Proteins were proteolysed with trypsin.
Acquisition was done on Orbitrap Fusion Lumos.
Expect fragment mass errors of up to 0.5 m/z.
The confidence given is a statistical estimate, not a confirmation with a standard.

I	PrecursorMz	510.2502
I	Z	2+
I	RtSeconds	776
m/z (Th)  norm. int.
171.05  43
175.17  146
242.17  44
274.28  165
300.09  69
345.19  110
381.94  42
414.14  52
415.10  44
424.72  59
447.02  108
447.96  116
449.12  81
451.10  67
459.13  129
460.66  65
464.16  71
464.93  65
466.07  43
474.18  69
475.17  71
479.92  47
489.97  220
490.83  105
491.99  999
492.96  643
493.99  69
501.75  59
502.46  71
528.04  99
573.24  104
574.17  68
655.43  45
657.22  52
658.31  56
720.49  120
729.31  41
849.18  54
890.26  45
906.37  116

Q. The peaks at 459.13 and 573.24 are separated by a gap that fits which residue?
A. The step is 114.11; asparagine (N) has residue mass 114.04 and matches it.

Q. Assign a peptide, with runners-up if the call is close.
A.
1. LGEM(+15.99)NNAVR (0.99)

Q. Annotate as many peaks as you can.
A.
* 274.28 = y2
* 175.17 = y1
* 459.13 = y4
* 720.49 = y6
* 906.37 = y8
* 345.19 = y3
* 447.02 = b4
* 573.24 = y5
* 300.09 = b3
* 658.31 = b6-NH3
* 657.22 = b6-H2O
* 171.05 = b2
* 729.31 = b7-NH3

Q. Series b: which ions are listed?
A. b2, b3 and b4.

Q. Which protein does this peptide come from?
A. Centrosomal protein of 70 kDa (CEP70, Q8NHQ1), residues 496 to 504.